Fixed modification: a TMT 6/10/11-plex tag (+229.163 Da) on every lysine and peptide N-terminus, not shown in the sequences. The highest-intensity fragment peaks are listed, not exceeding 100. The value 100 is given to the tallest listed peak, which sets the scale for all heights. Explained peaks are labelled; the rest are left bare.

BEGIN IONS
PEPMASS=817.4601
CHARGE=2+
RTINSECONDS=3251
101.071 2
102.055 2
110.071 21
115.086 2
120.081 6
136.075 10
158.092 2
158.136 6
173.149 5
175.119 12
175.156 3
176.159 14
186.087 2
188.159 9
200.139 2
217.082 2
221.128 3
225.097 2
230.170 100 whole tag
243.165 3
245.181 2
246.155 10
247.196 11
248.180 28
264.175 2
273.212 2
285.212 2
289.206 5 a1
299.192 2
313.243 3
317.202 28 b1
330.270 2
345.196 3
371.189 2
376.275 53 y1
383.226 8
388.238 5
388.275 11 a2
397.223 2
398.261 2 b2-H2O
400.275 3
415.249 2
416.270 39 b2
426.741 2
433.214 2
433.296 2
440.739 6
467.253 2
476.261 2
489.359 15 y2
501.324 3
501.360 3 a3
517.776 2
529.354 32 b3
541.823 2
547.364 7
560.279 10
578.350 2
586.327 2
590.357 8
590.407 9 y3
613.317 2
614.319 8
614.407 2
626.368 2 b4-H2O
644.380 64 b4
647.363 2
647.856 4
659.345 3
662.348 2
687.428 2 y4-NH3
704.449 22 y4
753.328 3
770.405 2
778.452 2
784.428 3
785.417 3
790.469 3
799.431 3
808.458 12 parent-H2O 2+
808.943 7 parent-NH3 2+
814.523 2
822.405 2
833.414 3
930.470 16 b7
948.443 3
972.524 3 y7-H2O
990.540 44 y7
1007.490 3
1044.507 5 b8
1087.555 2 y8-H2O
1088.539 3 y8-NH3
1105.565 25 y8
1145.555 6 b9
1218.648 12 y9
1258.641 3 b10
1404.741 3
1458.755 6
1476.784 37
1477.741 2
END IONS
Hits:
1. SVLN[Deamidated]GNDNTIK [99%]
Mass error: -2.0 ppm

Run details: Organism(s): Plasmodium falciparum. Experimental condition: material: schizont-infected erythrocytes; genotype: PfAIP-2xFKBP-GFP with mCherry-FRB-BirA* ligase; extract: streptavidin enrichment of biotinylated proteins; method: TMT labelling, nanoLC-MS/MS Q Exactive Plus, positive DDA; mixed samples: rapalog-treated and untreated. The digesting enzyme was trypsin.